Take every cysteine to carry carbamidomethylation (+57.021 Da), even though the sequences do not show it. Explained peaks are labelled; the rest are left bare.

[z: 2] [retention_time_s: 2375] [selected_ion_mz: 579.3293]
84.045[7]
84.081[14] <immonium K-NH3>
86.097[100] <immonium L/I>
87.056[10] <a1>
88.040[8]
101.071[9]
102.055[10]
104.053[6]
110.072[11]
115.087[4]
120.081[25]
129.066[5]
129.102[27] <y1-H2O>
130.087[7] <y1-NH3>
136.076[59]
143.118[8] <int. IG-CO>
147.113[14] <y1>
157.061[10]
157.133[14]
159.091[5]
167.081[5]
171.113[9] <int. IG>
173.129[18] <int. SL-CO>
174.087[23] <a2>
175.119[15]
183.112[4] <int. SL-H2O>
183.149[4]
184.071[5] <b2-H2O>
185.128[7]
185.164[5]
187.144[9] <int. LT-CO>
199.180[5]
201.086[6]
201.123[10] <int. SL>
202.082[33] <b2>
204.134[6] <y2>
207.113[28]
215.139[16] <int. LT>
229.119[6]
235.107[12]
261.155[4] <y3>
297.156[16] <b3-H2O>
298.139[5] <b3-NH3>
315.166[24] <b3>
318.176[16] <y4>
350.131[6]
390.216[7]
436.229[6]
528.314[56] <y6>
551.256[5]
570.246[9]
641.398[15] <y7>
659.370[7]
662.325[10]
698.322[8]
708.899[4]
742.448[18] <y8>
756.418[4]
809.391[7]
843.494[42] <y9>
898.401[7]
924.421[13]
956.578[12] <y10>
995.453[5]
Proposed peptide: NSLTTLPIGGGK - 0.99
Theoretical neutral mass: 1156.6452 Da
Mass error: -1.0 ppm
Backbone bonds with an ion: 9 of 11
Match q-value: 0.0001
Measured neutral mass: 1156.644 Da

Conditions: enzyme=trypsin.